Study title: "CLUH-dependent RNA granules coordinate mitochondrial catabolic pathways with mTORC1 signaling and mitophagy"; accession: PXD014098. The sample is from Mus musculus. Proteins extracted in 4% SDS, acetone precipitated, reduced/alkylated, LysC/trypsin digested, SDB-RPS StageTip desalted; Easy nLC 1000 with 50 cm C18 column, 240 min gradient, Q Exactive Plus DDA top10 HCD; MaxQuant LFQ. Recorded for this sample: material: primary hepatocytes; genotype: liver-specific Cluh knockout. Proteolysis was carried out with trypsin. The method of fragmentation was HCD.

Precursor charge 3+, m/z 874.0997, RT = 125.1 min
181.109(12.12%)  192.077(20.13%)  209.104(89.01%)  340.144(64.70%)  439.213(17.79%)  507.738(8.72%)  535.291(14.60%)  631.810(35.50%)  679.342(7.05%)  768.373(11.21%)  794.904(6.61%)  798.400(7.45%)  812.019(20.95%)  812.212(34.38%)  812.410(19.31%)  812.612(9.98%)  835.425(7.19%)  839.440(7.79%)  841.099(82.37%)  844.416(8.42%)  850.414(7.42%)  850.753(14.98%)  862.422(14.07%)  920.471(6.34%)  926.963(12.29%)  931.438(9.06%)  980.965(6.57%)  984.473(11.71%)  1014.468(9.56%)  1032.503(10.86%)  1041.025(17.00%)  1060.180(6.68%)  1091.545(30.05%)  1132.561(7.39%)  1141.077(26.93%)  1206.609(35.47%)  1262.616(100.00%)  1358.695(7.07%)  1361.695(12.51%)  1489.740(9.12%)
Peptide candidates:
- AHMVTLDYTVQVPGTGRDGSPGFSK (near certain, 99%)
Mods: none
Molecular formula: C114H178N32O37S
Mass error: +0.8 ppm
Explained intensity: 67%
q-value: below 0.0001
From protein: Glycine N-methyltransferase (Gnmt, Q9QXF8)
Protein's organism: Mus musculus
Interpreted peaks:
* 181.11 = a2
* 209.10 = b2
* 340.14 = b3
* 439.21 = b4
* 507.74 = b9-H2O(2+)
* 535.29 = y5
* 631.81 = y13(2+)
* 679.34 = y7
* 768.37 = b7
* 794.90 = y16(2+)
* 798.40 = b15-H2O(2+)
* 926.96 = y18(2+)
* 931.44 = b8
* 984.47 = y19(2+)
* 1014.47 = b9-H2O
* 1032.50 = y20-NH3(2+)
* 1041.03 = y20(2+)
* 1091.55 = y21(2+)
* 1132.56 = y22-NH3(2+)
* 1141.08 = y22(2+)
* 1206.61 = y23(2+)
* 1262.62 = y13
* 1361.70 = y14
* 1489.74 = y15